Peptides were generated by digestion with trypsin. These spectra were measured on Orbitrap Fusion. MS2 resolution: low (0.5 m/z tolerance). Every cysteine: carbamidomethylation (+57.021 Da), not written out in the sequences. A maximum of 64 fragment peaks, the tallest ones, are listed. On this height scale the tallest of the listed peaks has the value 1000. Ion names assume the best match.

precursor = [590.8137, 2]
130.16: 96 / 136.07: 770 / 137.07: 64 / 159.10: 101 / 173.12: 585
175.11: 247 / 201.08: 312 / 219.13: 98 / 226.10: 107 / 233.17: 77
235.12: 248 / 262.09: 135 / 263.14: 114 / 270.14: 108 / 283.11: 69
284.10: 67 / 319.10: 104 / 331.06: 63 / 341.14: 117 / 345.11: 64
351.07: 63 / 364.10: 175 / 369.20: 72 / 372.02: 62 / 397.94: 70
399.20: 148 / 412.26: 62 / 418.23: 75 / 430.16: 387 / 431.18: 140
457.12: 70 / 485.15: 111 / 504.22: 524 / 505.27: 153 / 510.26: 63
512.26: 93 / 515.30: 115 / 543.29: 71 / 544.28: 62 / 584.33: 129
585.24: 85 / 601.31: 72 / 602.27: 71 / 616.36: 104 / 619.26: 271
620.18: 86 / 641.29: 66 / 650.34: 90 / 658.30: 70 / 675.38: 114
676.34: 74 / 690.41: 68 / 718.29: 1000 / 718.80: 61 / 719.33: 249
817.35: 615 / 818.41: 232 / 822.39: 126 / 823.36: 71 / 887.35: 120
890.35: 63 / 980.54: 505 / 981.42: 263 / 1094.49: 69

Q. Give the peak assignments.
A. {"175.11": "y1 +R", "504.22": "y4 +SLE", "619.26": "y5 +D", "718.29": "y6 +V", "817.35": "y7 +V", "980.54": "y8 +Y", "201.08": "b2 +SL", "364.10": "b3 +Y", "399.20": "y3-H2O", "601.31": "y5-H2O", "173.12": "a2", "136.07": "immonium Y", "505.27": "y4 isotope", "620.18": "y5 isotope", "818.41": "y7 isotope", "981.42": "y8 isotope"}

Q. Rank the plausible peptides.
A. SLYVVDSLER - 0.99

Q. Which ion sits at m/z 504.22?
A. The ion y4 accounts for m/z 504.22: the last 4 residues (SLER), charge 1+.

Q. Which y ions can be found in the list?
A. y1, y4, y5, y6, y7 and y8.

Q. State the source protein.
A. SMP-30/Gluconolaconase/LRE-like region (Tery_1771, Q114P3), residues 598 to 607.